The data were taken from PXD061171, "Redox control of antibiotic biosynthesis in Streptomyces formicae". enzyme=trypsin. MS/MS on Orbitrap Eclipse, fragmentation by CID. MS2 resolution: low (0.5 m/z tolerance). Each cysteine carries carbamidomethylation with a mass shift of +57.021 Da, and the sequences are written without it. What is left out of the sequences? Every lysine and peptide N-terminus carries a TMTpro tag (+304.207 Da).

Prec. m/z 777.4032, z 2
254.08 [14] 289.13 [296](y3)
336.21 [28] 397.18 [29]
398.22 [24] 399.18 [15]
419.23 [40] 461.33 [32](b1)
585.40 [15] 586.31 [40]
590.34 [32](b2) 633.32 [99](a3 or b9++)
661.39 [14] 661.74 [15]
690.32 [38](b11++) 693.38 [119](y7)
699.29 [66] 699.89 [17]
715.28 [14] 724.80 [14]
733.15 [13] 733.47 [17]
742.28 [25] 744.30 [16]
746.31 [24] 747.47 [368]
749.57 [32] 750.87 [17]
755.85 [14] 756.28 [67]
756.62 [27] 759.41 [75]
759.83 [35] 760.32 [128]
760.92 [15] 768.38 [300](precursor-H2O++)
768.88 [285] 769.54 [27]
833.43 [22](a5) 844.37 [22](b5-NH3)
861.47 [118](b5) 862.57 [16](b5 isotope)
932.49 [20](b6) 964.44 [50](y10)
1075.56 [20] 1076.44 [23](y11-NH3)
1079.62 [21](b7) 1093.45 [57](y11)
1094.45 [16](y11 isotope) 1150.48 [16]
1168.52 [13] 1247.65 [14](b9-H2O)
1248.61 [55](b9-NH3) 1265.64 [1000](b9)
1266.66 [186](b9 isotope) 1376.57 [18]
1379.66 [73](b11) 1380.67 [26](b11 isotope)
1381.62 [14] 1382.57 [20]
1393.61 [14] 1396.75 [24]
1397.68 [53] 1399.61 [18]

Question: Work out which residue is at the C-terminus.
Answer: Arginine [R].

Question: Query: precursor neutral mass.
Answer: Taking the proton mass 1.00728 off the m/z and then multiplying by 2 gives 1552.792 Da.

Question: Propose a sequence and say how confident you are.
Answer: {"REAAEAFADGGR": "very strong, 99%"}

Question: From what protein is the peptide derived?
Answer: Transamidase GatB domain protein (KY5_4329, A0A291QCX2), residues 64 to 75.

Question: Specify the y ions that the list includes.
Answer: y3, y7, y10 and y11.

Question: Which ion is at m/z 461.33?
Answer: At m/z 461.33: b1, corresponding to the first residue (R), charge 1+.